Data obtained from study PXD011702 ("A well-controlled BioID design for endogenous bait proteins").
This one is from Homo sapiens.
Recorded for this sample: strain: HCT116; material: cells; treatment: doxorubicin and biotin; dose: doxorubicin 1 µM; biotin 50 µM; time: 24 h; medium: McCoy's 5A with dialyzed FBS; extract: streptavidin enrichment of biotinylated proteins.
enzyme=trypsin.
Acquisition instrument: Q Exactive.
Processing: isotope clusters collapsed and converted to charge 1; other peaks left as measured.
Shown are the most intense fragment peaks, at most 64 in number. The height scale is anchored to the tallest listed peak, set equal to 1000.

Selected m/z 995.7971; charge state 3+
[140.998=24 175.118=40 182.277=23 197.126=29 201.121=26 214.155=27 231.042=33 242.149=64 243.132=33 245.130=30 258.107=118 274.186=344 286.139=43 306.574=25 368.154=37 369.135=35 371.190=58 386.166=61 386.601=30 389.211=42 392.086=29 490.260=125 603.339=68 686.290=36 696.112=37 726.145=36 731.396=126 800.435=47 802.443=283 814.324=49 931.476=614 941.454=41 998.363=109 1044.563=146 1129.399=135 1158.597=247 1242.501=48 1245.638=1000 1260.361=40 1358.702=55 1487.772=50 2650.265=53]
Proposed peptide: YC[Glutathione]GQLQMIQEQISNLEAQITDVR
Certainty: good, 85%
Not ruled out: none
Chemical formula: C123H201N35O45S3
Error: +0.6 ppm
Share of listed intensity explained: 85%
Backbone bonds with an ion: 15 of 22
Protein match: Keratin, type I cytoskeletal 9 (KRT9, P35527)
Residues: 405-427
Organism: Homo sapiens
Identified fragments:
- y1, 175.118
- IS internal, 201.121
- QL-CO internal, 214.155
- QL internal, 242.149
- LE internal, 243.132
- MI internal, 245.130
- QE internal, 258.107
- y2, 274.186
- QEQ-H2O internal, 368.154
- IQE internal, 371.190
- QEQ internal, 386.166
- y3, 389.211
- y4, 490.260
- y5, 603.339
- y6, 731.396
- y7, 802.443
- y8, 931.476
- b6, 998.363
- y9, 1044.563
- b7, 1129.399
- y10, 1158.597
- b8, 1242.501
- y11, 1245.638
- y12, 1358.702